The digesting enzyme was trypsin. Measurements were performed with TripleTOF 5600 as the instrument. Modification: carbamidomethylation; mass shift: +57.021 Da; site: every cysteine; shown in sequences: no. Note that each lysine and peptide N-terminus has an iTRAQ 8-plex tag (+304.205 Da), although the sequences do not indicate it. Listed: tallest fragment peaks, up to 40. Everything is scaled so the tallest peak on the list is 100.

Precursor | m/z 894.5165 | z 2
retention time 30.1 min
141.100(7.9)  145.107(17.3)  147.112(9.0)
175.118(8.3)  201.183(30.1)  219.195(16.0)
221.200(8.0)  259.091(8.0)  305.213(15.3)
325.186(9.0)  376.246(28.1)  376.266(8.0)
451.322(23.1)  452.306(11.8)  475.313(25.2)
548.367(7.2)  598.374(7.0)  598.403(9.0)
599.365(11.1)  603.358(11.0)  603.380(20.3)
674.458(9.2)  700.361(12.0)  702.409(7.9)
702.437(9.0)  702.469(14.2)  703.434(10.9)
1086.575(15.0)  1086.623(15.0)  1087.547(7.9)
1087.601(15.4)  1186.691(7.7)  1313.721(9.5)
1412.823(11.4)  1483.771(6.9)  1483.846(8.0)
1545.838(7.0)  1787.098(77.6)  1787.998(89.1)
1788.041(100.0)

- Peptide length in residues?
  Residue count: 10.

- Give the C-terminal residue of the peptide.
  Lysine (K).

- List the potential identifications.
  AVQVPIYDFK
Reliability: 99%
Lower-ranked matches: n/a

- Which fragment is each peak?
  y1 451.322 | y6 1086.623 | y8 1313.721 | y9 1412.823 | b1 376.246 | b2 475.313 | b3 603.380 | b4 702.437 | p 1788.041 | tag ion 305.213